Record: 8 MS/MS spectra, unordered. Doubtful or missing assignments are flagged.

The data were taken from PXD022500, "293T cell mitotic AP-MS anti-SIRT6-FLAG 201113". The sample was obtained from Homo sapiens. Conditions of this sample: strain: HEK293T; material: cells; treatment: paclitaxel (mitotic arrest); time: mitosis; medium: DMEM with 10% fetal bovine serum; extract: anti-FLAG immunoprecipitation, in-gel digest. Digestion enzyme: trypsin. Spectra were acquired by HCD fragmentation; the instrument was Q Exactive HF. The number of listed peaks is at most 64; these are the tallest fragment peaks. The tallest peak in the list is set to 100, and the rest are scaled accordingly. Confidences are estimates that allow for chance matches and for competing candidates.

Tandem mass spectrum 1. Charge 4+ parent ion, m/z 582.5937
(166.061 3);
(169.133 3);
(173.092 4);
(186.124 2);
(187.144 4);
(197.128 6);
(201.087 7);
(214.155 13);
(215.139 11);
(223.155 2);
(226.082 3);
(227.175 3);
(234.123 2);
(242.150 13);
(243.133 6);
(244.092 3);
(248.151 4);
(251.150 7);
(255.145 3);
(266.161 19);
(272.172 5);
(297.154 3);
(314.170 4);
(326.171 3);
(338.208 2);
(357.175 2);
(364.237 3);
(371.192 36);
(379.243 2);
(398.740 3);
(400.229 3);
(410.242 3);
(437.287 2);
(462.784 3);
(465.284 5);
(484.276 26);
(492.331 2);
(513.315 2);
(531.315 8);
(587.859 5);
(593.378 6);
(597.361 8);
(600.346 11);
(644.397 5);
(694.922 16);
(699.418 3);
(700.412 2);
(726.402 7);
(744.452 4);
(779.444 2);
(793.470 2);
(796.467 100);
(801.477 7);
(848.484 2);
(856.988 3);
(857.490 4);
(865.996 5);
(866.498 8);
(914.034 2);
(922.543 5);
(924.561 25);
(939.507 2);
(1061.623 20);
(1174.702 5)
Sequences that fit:
* (+57.02)-IAELLENVTLIHKPVSLQPR (0.70)
Peak labels: {"y2": 272.172, "y3": 400.229, "y4": 513.315, "y5": 600.346, "y6": 699.418, "y7": 796.467, "y7(2+)": 398.740, "y8": 924.561, "y8(2+)": 462.784, "y9": 1061.623, "y9(2+)": 531.315, "y10": 1174.702, "y10(2+)": 587.859, "y11(2+)": 644.397, "y12(2+)": 694.922, "y13(2+)": 744.452, "y14(2+)": 801.477, "y15(2+)": 865.996, "y16(2+)": 922.543, "b2": 242.150, "b3": 371.192, "b4": 484.276, "b5": 597.361, "b6": 726.402, "b8": 939.507, "y2-NH3": 255.145, "y7-NH3": 779.444, "y15-H2O(2+)": 856.988, "y15-NH3(2+)": 857.490, "y16-NH3(2+)": 914.034, "a2": 214.155, "PV-CO internal": 169.133, "AE-CO internal": 173.092, "TL-CO internal": 187.144, "PV internal": 197.128, "AE internal": 201.087, "TL internal": 215.139, "IH-CO internal": 223.155, "EN-H2O internal": 226.082, "LL internal": 227.175, "EL internal": 243.133, "EN internal": 244.092, "IH internal": 251.150, "HK internal": 266.161, "AEL internal": 314.170, "LEN internal": 357.175, "LIH internal": 364.237, "IHK internal": 379.243, "TLIH internal": 465.284, "LIHK internal": 492.331, "y15(2+) iso1": 866.498}

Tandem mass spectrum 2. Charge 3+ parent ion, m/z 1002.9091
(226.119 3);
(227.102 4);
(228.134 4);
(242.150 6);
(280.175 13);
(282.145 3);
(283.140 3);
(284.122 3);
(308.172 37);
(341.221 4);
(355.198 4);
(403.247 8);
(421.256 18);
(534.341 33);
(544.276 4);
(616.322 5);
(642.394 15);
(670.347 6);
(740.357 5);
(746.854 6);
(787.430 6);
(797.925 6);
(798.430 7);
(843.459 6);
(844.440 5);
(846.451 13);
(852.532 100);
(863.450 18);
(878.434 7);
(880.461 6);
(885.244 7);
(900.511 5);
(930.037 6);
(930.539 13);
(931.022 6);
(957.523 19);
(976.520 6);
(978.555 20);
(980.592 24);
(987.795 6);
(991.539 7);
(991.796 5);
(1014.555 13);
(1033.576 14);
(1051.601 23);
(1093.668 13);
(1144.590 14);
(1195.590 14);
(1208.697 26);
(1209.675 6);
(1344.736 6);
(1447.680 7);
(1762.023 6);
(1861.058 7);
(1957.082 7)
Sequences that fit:
* (+57.02)-HLILPEKYPPPTELLDLQPLPVSALR (0.20)
* H(+57.02)LILPEKYPPPTELLDLQPLPVSALR (0.15)
Peak labels (best match): {"y6": 642.394, "y8": 852.532, "y9": 980.592, "y10": 1093.668, "y11": 1208.697, "y16": 1762.023, "y17(2+)": 930.037, "y18(2+)": 978.555, "b2": 308.172, "b3": 421.256, "b4": 534.341, "b8": 1051.601, "b14(2+)": 843.459, "b16(2+)": 957.523, "b3-H2O": 403.247, "b8-H2O": 1033.576, "a2": 280.175, "QP internal": 226.119, "PE internal": 227.102, "LQ internal": 242.150, "PEK internal": 355.198}

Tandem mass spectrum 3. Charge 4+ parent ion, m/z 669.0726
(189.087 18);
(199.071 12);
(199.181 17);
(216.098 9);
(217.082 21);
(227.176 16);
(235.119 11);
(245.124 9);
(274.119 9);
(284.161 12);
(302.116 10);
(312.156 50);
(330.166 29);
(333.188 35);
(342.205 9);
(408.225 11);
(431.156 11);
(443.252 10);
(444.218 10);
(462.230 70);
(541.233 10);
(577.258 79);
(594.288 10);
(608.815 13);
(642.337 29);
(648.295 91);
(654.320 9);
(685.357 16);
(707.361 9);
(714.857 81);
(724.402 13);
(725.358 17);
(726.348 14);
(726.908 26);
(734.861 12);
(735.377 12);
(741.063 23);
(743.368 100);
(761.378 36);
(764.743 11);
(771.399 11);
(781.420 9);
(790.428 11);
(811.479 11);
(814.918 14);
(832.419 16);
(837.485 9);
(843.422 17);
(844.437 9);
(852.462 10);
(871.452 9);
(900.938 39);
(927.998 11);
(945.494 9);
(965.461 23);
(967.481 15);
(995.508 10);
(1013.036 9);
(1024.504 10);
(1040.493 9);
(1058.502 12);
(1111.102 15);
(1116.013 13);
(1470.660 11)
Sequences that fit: unassigned

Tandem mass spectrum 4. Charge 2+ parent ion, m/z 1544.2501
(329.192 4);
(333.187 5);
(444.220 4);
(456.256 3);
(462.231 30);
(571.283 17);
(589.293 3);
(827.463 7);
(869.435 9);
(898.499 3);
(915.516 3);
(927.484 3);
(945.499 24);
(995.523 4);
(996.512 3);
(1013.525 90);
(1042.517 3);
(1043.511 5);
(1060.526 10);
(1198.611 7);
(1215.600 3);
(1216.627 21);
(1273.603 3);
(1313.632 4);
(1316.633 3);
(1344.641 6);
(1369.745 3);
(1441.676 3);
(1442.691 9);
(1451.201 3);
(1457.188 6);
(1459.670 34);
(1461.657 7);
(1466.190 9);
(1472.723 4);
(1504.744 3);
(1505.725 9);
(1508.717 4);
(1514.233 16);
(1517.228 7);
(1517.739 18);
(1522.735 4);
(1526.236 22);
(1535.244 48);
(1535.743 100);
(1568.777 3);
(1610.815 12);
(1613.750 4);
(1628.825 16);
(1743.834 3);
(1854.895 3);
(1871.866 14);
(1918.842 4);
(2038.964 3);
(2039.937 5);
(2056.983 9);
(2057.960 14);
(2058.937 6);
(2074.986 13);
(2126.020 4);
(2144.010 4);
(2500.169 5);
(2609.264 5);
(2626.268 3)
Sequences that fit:
* GELRDTILDW(+15.99)EDSLPDRDLALADEASR (0.75)
Peak labels: {"y3": 333.187, "y4": 462.231, "y9": 945.499, "y10": 1060.526, "y11": 1216.627, "y15": 1628.825, "y16": 1743.834, "y23(2+)": 1316.633, "y25(2+)": 1451.201, "b4": 456.256, "b5": 571.283, "b8": 898.499, "b9": 1013.525, "b10": 1215.600, "b11": 1344.641, "b12": 1459.670, "b16": 1871.866, "b23": 2626.268, "b23(2+)": 1313.632, "b26(2+)": 1457.188, "y4-H2O": 444.220, "y9-H2O": 927.484, "y10-H2O": 1042.517, "y11-H2O": 1198.611, "y15-H2O": 1610.815, "y17-H2O": 1854.895, "y22-NH3": 2500.169, "y25-NH3(2+)": 1442.691, "b9-H2O": 995.523, "precursor-H2O(2+)": 1535.244, "precursor-NH3(2+)": 1535.743}

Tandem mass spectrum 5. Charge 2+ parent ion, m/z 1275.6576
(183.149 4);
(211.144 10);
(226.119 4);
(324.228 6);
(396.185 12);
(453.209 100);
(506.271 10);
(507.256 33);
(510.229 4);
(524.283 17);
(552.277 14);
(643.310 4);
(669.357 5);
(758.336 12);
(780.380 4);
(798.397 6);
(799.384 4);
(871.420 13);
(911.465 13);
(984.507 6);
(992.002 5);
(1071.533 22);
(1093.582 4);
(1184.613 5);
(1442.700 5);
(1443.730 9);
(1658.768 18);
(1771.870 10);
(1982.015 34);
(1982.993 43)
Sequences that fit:
* QGLNGVPILSEEELSLLDE(+57.02)FYK (0.30)
* QGLNGVPILSEEELSLLD(+57.02)EFYK (0.05)
Peak labels (best match): {"y4": 643.310, "y5": 758.336, "y6": 871.420, "y7": 984.507, "y8": 1071.533, "y9": 1184.613, "y11": 1442.700, "y13": 1658.768, "y14": 1771.870, "y16": 1982.015, "b4-NH3": 396.185, "b5-NH3": 453.209, "b6-NH3": 552.277, "PI-CO internal": 183.149, "PI internal": 211.144, "PIL internal": 324.228}

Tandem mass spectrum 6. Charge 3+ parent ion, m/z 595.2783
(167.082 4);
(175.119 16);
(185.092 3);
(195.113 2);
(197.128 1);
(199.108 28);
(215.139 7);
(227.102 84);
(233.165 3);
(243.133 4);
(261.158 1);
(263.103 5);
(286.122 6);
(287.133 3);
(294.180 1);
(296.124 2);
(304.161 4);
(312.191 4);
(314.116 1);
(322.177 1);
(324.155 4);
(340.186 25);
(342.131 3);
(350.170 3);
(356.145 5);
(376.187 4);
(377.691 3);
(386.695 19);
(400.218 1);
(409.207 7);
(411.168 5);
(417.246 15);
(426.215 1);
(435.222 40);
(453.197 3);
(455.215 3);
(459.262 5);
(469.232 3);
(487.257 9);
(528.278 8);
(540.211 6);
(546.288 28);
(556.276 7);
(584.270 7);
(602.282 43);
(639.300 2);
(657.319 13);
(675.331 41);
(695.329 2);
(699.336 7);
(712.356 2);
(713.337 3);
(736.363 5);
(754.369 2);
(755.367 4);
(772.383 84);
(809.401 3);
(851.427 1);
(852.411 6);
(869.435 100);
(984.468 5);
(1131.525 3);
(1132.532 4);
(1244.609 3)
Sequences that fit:
* C(+39.99)GLPEIFDPPEELER (0.70)
Peak labels: {"y1": 175.119, "y2": 304.161, "y3": 417.246, "y4": 546.288, "y5": 675.331, "y6": 772.383, "y6(2+)": 386.695, "y7": 869.435, "y7(2+)": 435.222, "y8": 984.468, "y9": 1131.525, "y10": 1244.609, "b3": 314.116, "b4": 411.168, "b5": 540.211, "y2-NH3": 287.133, "y3-NH3": 400.218, "y4-H2O": 528.278, "y5-H2O": 657.319, "y6-H2O": 754.369, "y6-H2O(2+)": 377.691, "y7-H2O": 851.427, "y7-NH3": 852.411, "y7-H2O(2+)": 426.215, "a3": 286.122, "PP internal": 195.113, "PE-CO internal": 199.108, "EI-CO internal": 215.139, "PE internal": 227.102, "IF-CO internal": 233.165, "EI internal": 243.133, "IF internal": 261.158, "FD internal": 263.103, "LPE-H2O internal": 322.177, "PPE internal": 324.155, "LPE internal": 340.186, "PEE internal": 356.145, "IFD internal": 376.187, "PPEE internal": 453.197, "PEEL internal": 469.232, "PEIF internal": 487.257, "PEIFD internal": 602.282, "PPEELE internal": 695.329, "PEIFDP internal": 699.336, "y9 iso1": 1132.532}

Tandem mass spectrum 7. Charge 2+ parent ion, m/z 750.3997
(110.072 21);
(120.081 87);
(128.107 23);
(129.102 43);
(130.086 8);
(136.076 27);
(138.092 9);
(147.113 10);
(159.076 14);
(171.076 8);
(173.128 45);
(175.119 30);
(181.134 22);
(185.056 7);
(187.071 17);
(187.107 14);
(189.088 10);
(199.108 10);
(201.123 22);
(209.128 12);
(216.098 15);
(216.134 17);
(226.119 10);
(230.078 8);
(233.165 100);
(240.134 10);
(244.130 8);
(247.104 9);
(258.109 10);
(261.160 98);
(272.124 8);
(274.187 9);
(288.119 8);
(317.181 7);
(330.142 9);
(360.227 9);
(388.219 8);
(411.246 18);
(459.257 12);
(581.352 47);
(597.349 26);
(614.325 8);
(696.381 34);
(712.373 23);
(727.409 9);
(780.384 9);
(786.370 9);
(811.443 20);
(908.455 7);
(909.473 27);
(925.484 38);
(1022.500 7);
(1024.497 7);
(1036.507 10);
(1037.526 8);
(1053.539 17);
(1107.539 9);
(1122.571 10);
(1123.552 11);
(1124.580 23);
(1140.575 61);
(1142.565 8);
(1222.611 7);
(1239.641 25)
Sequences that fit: none found

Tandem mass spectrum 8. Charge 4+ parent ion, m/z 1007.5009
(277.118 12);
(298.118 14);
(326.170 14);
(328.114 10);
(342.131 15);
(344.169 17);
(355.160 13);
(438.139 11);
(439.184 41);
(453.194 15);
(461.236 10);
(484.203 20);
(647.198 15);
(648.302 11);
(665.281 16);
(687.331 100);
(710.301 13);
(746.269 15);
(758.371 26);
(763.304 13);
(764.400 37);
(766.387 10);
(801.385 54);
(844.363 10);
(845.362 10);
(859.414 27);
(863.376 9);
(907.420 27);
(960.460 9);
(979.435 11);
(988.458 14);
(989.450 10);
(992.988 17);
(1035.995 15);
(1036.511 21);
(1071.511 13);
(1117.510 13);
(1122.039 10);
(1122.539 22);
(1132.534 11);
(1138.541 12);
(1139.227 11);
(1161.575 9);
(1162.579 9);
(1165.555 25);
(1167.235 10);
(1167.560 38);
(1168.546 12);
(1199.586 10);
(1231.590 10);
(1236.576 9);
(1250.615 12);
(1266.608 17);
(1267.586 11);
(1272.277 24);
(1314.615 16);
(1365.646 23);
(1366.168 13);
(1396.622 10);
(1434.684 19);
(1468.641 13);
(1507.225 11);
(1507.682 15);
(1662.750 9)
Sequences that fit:
* (+27.99)-LVWQSSSVVFHTGAGISTASGIPDFRGPHGVWTMEER (0.15)
* LVWQSS(+27.99)SVVFHTGAGISTASGIPDFRGPHGVWTMEER (0.10)
* LVWQS(+27.99)SSVVFHTGAGISTASGIPDFRGPHGVWTMEER (0.10)
* LVWQSSS(+27.99)VVFHTGAGISTASGIPDFRGPHGVWTMEER (0.10)
Peak labels (best match): {"y5": 665.281, "y13(2+)": 801.385, "y15(2+)": 907.420, "y18(2+)": 1035.995, "y19(2+)": 1071.511, "y20(2+)": 1122.039, "y21(2+)": 1165.555, "y23(2+)": 1250.615, "y25(2+)": 1314.615, "y28(2+)": 1507.225, "b10": 1161.575, "y8-H2O": 989.450, "y20(2+) iso1": 1122.539, "b10 iso1": 1162.579}